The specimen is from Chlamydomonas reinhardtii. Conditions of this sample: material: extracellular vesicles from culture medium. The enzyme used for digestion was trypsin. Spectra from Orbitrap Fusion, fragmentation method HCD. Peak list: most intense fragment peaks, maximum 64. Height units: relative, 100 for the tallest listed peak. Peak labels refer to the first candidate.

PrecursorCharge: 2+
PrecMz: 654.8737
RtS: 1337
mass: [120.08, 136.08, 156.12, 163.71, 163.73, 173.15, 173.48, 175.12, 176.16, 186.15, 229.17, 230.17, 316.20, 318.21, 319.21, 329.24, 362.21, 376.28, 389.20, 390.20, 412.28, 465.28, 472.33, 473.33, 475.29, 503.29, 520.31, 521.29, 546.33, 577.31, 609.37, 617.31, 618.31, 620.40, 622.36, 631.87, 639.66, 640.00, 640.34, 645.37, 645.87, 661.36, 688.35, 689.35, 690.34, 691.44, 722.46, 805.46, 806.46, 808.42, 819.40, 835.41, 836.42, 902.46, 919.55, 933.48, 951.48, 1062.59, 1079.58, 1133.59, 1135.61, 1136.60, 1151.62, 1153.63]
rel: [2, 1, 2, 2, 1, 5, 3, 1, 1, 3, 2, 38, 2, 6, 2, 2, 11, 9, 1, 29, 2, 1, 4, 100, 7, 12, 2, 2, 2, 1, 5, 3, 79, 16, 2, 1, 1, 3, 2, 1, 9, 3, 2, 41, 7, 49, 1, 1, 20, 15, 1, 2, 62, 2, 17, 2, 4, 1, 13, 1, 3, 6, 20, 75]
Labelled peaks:
376.28	y1
473.33	y2
620.40	y3
691.44	y4
806.46	y5
919.55	y6
390.20	b1
503.29	b2
618.31	b3
689.35	b4
836.42	b5
933.48	b6
362.21	a1
475.29	a2
661.36	a4
808.42	a5
645.87	prec-H2O²⁺
120.08	immonium F
230.17	whole tag
Top hit: [TMT6plex]-C[Carbamidomethyl]LDAFPK[TMT6plex]
Confidence: secure
Other contenders: none found
Mods: a TMT 6/10/11-plex tag on the N-terminus, carbamidomethylation on C1 and a TMT 6/10/11-plex tag on K7
Monoisotopic mass: 1307.7313 Da
Matched intensity: 72%
Cleavages seen: 6 of 6
Organism: Schistosoma japonicum
Precursor neutral mass: 1307.733 Da